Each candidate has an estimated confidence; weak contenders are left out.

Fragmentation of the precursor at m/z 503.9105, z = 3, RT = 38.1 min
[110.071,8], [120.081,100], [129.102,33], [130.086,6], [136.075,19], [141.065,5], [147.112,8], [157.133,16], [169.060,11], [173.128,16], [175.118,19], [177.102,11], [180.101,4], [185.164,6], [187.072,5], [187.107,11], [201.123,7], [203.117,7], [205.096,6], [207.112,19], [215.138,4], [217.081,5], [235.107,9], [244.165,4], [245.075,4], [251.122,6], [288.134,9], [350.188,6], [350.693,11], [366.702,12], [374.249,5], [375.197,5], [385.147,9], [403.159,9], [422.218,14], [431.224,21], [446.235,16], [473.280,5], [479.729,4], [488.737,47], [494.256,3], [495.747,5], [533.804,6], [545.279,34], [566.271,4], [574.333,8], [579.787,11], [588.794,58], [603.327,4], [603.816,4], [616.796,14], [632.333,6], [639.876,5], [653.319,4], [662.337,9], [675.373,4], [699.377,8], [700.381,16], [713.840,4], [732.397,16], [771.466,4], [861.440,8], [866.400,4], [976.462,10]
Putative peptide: EGFSLDEGTKAAER (0.99)
PTMs: none
Calculated monoisotopic mass: 1508.7107 Da
Backbone bonds with an ion: 11 of 13
Protein: Heat shock protein 83 (100114164, A0A7M7G1R4)
Organism: Nasonia vitripennis
Neutral mass: 1508.710 Da
Peak assignments: 120.081 imm F, 169.060 b2-H2O, 173.128 internal SL-CO, 175.118 y1, 177.102 internal GF-CO, 187.072 b2, 201.123 internal SL, 205.096 internal GF, 207.112 internal FS-CO, 217.081 internal DE-CO, 235.107 internal FS, 245.075 internal DE, 366.702 y7++, 375.197 y3, 403.159 b4-H2O, 422.218 y8-H2O++, 431.224 y8++, 446.235 y4, 479.729 y9-H2O++, 488.737 y9++, 545.279 y10++, 574.333 y5, 579.787 y11-H2O++, 588.794 y11++, 653.319 y12-H2O++, 675.373 y6, 732.397 y7, 861.440 y8, 976.462 y9

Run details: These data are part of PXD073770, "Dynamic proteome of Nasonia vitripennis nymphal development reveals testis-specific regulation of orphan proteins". Species: Nasonia vitripennis. Enzyme used for proteolysis: trypsin. Tandem mass spectra were obtained on Q Exactive HF.